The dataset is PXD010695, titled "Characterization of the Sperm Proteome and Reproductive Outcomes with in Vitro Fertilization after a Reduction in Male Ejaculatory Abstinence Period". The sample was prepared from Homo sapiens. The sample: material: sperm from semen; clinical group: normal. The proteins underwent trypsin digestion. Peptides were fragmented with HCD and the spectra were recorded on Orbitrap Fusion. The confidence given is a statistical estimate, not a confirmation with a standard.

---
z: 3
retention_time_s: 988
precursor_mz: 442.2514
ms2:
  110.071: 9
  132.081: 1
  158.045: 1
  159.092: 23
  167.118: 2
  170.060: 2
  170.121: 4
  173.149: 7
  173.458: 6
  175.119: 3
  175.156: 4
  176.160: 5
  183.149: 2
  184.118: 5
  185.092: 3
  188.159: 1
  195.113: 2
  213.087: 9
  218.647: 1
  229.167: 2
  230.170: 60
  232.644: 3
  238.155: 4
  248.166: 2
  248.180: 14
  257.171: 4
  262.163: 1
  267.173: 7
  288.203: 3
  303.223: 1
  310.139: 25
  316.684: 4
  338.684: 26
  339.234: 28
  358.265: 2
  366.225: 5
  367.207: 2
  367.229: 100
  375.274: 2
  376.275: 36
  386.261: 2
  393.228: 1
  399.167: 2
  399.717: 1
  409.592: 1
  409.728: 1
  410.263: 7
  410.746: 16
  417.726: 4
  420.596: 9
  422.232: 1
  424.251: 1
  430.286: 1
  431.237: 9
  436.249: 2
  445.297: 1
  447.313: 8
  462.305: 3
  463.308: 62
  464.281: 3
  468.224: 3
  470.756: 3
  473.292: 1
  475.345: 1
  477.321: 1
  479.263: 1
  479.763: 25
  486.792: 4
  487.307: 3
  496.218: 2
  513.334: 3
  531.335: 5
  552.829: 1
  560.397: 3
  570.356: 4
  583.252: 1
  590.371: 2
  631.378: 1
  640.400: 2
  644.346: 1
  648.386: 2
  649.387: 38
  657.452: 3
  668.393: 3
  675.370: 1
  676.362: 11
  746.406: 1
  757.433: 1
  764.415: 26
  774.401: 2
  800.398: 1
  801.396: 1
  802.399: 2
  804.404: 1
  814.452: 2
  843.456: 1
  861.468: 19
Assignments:
- 376.275: y1 +K[TMT6plex]
- 463.308: y2 +S
- 649.387: y3 +W
- 764.415: y4 +D
- 861.468: y5 +P
- 431.237: y5^2
- 479.763: y6^2 +P
- 367.229: b1 +[TMT6plex]-H
- 184.118: b1^2
- 464.281: b2 +P
- 232.644: b2^2
- 676.362: b4 +PD
- 338.684: b4^2
- 358.265: y1-18
- 445.297: y2-18
- 631.378: y3-18
- 316.684: y3-17^2
- 746.406: y4-18
- 843.456: y5-18
- 422.232: y5-18^2
- 470.756: y6-18^2
- 339.234: a1
- 436.249: precursor-18^3
- 167.118: int(PP-28)
- 185.092: int(PD-28)
- 195.113: int(PP)
- 213.087: int(PD)
- 310.139: int(PPD)
- 399.167: int(PDW)
- 496.218: int(PPDW)
- 583.252: int(PPDWS)
- 110.071: immonium H
- 159.092: immonium W
- 230.170: intact tag
Call: [TMT6plex]-HPPDWSK[TMT6plex] (0.99)
Precursor error: -1.3 ppm | Share of listed intensity explained: 74% | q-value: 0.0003 | Precursor neutral mass: 1323.732 Da | Residues whose order the peaks leave open: none